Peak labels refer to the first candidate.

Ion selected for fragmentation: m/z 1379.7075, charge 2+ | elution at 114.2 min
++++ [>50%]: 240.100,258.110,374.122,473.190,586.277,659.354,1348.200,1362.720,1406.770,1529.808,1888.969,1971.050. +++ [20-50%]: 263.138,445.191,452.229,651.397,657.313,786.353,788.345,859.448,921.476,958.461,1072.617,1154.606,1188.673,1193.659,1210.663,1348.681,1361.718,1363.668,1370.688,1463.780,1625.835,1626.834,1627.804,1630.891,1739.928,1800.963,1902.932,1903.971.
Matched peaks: 1529.808 -> y15, 1971.050 -> y20, 1800.963 -> y18, 1370.688 -> precursor-H2O^2+, 1188.673 -> y12, 788.345 -> b6, 958.461 -> b8
Suggested sequence: LM[+15.9949]DQHFGLGLTPEDFLSAAAGPLVSR (60%)
Measured neutral mass: 2757.400 Da

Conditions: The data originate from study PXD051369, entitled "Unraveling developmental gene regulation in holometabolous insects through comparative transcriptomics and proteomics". Species sampled: Bombyx mori. The digest was prepared with trypsin. Instrument used: Orbitrap Exploris 480. Fragmentation used: HCD.